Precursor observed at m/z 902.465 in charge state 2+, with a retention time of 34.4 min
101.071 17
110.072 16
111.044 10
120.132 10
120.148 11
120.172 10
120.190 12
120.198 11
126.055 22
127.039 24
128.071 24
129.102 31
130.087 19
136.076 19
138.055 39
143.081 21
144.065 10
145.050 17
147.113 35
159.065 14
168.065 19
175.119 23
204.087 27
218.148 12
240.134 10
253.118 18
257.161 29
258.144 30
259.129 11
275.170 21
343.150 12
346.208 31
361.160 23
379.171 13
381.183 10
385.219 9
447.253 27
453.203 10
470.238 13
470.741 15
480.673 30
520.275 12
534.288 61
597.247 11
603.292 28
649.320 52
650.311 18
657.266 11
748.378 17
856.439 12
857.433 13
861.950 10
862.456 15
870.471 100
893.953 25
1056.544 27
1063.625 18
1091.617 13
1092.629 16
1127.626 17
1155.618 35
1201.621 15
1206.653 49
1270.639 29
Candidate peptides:
1) RVEM(ox)APGVTVVN(deam)STAQK: 0.99
Modifications: oxidation on M4 and deamidation on N12
Theoretical neutral mass: 1802.9196 Da
Intensity explained: 57%
Species: Drosophila melanogaster
Observed mass: 1802.915 Da
Order taken from the database: R1-E3, M4-A5, P6-V8, T9-V10
Peak identities:
imm. Q	101.071
y1-H2O	129.102
y1-NH3	130.087
y1	147.113
y2-H2O	257.161
y2-NH3	258.144
y2	275.170
y3	346.208
b3	385.219
y4	447.253
b9-H2O²⁺	470.238
b9-NH3²⁺	470.741
b10-NH3²⁺	520.275
y5	534.288
b5	603.292
y6	649.320
y7	748.378
b8	856.439
precursor-CH4SO²⁺	870.471
precursor-NH3²⁺	893.953
b10	1056.544
b11-CH4SO	1091.617
b11-CH4SO+i	1092.629
a11	1127.626
b11	1155.618
y12	1201.621
b12-CH4SO	1206.653
b12	1270.639

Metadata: Sample organism: Drosophila melanogaster. Proteolysis was carried out with trypsin. Fragmentation was carried out by HCD, with Q Exactive as the instrument.